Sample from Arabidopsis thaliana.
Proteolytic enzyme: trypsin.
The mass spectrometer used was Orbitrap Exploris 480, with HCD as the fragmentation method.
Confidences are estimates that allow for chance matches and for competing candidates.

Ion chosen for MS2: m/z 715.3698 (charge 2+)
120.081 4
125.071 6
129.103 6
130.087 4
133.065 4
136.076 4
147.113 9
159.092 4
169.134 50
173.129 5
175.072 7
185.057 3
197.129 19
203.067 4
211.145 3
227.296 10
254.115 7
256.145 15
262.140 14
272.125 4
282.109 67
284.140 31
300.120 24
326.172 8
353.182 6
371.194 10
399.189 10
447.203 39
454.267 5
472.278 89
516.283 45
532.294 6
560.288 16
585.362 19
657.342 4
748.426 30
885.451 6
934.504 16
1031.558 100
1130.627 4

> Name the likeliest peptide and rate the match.
DSPVPWYLPLDK
Confidence: very high, 99%

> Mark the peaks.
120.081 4 none
125.071 6 none
129.103 6 y1-H2O
130.087 4 y1-NH3
133.065 4 none
136.076 4 Imm-Y
147.113 9 y1
159.092 4 Imm-W
169.134 50 internal PV-CO
173.129 5 none
175.072 7 a2
185.057 3 b2-H2O
197.129 19 internal PV
203.067 4 b2
211.145 3 internal LP
227.296 10 none
254.115 7 none
256.145 15 internal PW-CO
262.140 14 y2
272.125 4 a3
282.109 67 b3-H2O
284.140 31 internal PW
300.120 24 b3
326.172 8 internal PLD
353.182 6 none
371.194 10 a4
399.189 10 b4
447.203 39 internal PWY
454.267 5 y4-H2O
472.278 89 y4
516.283 45 y8++
532.294 6 none
560.288 16 internal PWYL
585.362 19 y5
657.342 4 internal PWYLP
748.426 30 y6
885.451 6 none
934.504 16 y7
1031.558 100 y8
1130.627 4 y9

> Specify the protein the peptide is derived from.
Cycloartenol-C-24-methyltransferase (SMT1, Q9LM02), residues 255 to 266 (shared; other genes: 3).